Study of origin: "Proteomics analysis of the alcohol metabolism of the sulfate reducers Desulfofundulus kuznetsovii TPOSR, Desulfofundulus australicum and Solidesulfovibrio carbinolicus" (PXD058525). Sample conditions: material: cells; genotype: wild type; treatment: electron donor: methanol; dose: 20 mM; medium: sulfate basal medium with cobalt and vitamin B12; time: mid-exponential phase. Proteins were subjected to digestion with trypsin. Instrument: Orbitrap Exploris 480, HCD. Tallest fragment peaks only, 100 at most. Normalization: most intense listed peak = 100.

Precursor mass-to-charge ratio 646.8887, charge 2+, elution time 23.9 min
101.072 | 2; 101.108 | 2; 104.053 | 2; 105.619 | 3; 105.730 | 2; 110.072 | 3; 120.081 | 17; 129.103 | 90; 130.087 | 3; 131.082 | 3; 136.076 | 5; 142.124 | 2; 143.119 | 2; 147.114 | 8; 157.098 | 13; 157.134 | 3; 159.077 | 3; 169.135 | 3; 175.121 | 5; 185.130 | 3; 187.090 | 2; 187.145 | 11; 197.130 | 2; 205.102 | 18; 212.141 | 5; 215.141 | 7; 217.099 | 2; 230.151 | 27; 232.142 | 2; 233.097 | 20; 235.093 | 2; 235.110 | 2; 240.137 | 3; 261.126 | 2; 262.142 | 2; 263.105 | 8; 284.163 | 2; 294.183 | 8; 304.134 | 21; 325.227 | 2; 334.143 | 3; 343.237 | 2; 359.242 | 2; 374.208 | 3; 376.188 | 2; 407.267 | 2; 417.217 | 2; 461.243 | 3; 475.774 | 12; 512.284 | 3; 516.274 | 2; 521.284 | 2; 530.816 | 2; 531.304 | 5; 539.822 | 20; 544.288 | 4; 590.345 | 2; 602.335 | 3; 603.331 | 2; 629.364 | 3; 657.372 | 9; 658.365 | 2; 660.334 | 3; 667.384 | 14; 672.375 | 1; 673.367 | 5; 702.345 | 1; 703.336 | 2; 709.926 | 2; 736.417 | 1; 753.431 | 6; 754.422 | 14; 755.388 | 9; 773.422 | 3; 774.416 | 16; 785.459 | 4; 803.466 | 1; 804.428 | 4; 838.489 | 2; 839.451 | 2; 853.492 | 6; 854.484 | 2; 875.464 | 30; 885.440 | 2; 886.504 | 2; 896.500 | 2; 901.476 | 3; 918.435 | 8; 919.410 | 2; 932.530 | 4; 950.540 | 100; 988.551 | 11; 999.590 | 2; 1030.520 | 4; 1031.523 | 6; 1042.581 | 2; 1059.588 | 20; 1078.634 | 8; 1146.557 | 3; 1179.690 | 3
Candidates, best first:
1. ITKPVSPYIFK (firm, 99%)
Elemental formula: C64H101N13O15 | Monoisotopic mass: 1291.7540 Da | Precursor error: +6.8 ppm | Bonds covered: 9 of 10 | From protein: ABC transporter substrate-binding protein (C3Y92_04310, A0A4P6HI77) | Order not fixed by the main ion series: P7-Y8
Peak identities: 101.108 (immonium K), 120.081 (immonium F), 129.103 (y1-H2O), 130.087 (y1-NH3), 136.076 (immonium Y), 147.114 (y1), 187.145 (a2), 197.130 (b2-H2O), 215.141 (b2), 284.163 (internal-PVS), 294.183 (y2), 325.227 (b3-H2O), 343.237 (b3), 374.208 (internal-PYI), 407.267 (y3), 461.243 (internal-SPYI), 475.774 (y8++), 530.816 (y9-H2O++), 531.304 (y9-NH3++), 539.822 (y9++), 590.345 (y10++), 667.384 (y5), 754.422 (y6), 853.492 (y7), 886.504 (b8), 932.530 (y8-H2O), 950.540 (y8), 999.590 (b9), 1078.634 (y9), 1179.690 (y10)
Probable second peptide in the scan: TMALTTANEALR [z=2] - 175.121 (y1), 233.097 (b2), 304.134 (b3), 359.242 (y3), 417.217 (b4), 673.367 (y6), 774.416 (y7), 875.464 (y8), 988.551 (y9), 1059.588 (y10)